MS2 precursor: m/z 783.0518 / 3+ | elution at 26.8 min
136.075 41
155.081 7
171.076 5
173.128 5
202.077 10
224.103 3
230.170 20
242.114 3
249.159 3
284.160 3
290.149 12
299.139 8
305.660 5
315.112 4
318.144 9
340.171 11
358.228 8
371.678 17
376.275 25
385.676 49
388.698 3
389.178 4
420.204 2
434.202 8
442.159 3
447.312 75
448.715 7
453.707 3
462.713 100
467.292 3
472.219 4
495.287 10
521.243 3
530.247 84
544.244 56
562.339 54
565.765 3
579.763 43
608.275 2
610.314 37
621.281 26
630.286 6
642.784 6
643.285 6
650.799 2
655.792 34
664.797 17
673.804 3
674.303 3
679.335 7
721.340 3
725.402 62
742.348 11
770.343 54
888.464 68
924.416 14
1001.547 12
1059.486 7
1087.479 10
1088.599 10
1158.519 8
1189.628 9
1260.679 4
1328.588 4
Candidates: {"[+229.1629]-QHDC[+57.0215]PGYATSIYYDAK[+229.1629]": 0.99}
Molecular formula: C99[13C]8H157N23[15N]2O32S | Precursor mass error: -0.9 ppm | Bond coverage: 15 of 15 | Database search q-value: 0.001 | Source protein: Uncharacterized protein (EU348_15490, A0A411DQ99) | Location: 122-137 | Observed mass: 2346.134 Da | Residues the ladder does not order: none
Fragment matches: b6++ = 462.713, y2 = 447.312, y5 = 888.464, y4 = 725.402, b7++ = 544.244, b4 = 770.343, y3 = 562.339, b4++ = 385.676, b8++ = 579.763, imm(Y) = 136.075, b3 = 610.314, b9-H2O++ = 621.281, y1 = 376.275, whole tag = 230.170, b10-H2O++ = 664.797, b6 = 924.416, y6 = 1001.547, a4 = 742.348, b7 = 1087.479, b2 = 495.287, PGY internal = 318.144, y8 = 1189.628, b1 = 358.228, b5++ = 434.202, b8 = 1158.519, a7 = 1059.486, PG internal = 155.081, b9++ = 630.286, b3++ = 305.660, C[+57.0215]PG internal = 315.112, b10-H2O = 1328.588, PGYA internal = 389.178, b10++ 13C = 674.303, b10++ = 673.804, b11-H2O++ = 721.340, YYD internal = 442.159, a2 = 467.292, b6-H2O++ = 453.707

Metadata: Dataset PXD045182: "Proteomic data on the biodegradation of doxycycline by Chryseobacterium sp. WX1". Biological source: Chryseobacterium sp. P567. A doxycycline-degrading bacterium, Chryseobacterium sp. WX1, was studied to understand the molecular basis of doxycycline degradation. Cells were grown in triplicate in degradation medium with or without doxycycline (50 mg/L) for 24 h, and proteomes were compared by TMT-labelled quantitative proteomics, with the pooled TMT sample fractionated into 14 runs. The sample: strain: WX1; material: cells; time: 24 h; medium: doxycycline degradation medium. Proteins were digested with trypsin. Fragment spectra were generated by HCD and measured on Orbitrap Exploris 480.